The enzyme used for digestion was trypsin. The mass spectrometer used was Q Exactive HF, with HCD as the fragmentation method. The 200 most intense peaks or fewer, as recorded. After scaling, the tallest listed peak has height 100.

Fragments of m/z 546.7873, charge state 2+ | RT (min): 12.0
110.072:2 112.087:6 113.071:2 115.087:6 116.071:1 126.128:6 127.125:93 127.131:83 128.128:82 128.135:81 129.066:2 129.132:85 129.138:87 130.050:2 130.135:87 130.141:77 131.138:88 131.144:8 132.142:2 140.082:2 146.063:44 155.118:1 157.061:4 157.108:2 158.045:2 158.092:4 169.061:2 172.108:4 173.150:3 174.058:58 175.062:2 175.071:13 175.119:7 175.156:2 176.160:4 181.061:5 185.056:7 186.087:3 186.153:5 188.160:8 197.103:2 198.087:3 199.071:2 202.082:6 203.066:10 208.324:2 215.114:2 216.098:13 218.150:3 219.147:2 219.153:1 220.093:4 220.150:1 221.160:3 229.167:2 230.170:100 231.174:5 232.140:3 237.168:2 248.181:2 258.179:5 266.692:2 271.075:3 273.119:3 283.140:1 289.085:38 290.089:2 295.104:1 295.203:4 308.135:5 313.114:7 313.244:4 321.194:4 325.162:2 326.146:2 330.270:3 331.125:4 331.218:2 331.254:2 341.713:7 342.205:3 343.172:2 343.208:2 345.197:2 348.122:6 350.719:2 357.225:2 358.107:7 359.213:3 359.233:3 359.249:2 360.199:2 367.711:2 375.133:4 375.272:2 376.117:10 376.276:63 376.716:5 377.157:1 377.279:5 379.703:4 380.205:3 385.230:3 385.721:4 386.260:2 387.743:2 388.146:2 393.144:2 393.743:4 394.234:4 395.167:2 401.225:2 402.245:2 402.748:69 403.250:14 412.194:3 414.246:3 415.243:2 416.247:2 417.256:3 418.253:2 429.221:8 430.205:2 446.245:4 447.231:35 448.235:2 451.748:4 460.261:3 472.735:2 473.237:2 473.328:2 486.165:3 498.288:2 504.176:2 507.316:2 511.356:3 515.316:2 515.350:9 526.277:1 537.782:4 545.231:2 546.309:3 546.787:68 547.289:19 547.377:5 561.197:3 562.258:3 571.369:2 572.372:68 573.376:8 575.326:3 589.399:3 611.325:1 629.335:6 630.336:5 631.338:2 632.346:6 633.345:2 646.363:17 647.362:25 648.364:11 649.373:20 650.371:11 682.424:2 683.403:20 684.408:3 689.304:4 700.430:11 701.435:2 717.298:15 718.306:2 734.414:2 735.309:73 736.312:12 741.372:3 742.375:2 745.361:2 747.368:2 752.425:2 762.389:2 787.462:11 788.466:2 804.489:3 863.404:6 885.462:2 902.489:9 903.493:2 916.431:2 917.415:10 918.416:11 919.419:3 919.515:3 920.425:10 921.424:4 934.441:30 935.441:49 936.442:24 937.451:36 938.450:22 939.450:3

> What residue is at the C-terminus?
Lysine, written K.

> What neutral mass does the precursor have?
Using (m/z − 1.00728) × 2, the mass is 1091.560 Da.

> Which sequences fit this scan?
[Acetyl]-MDSQGRK[TMT6plex], 0.99

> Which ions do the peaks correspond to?
  112.087 immonium R-NH3
  126.128 tag reporter
  127.125 tag reporter
  127.131 tag reporter
  128.128 tag reporter
  128.135 tag reporter
  129.132 tag reporter
  129.138 tag reporter
  130.135 tag reporter
  130.141 tag reporter
  131.138 tag reporter
  131.144 tag reporter
  132.142 tag reporter M+1
  146.063 a1
  174.058 b1
  175.062 b1 M+1
  230.170 whole tag
  231.174 whole tag M+1
  271.075 b2-H2O
  273.119 int(SQG)
  289.085 b2
  290.089 b2 M+1
  313.114 int(DSQ-H2O)
  331.125 int(DSQ)
  348.122 a3
  350.719 y4-NH3 2+
  358.107 b3-H2O
  359.233 y4 2+
  359.249 y1-NH3
  376.117 b3
  376.276 y1
  377.279 y1 M+1
  388.146 int(DSQG)
  393.743 y5-H2O 2+
  394.234 y5-NH3 2+
  402.748 y5 2+
  403.250 y5 2+ M+1
  429.221 int(SQGR)
  451.748 y6-NH3 2+
  460.261 y6 2+
  486.165 b4-H2O
  504.176 b4
  515.350 y2-NH3
  537.782 precursor-H2O 2+
  546.787 precursor 2+
  547.289 precursor 2+ M+1
  561.197 b5
  572.372 y3-NH3
  573.376 y3-NH3 M+1
  589.399 y3
  689.304 a6
  700.430 y4-NH3
  701.435 y4-NH3 M+1
  717.298 b6
  718.306 b6 M+1
  787.462 y5-NH3
  788.466 y5-NH3 M+1
  804.489 y5
  902.489 y6-NH3
  903.493 y6-NH3 M+1
  919.515 y6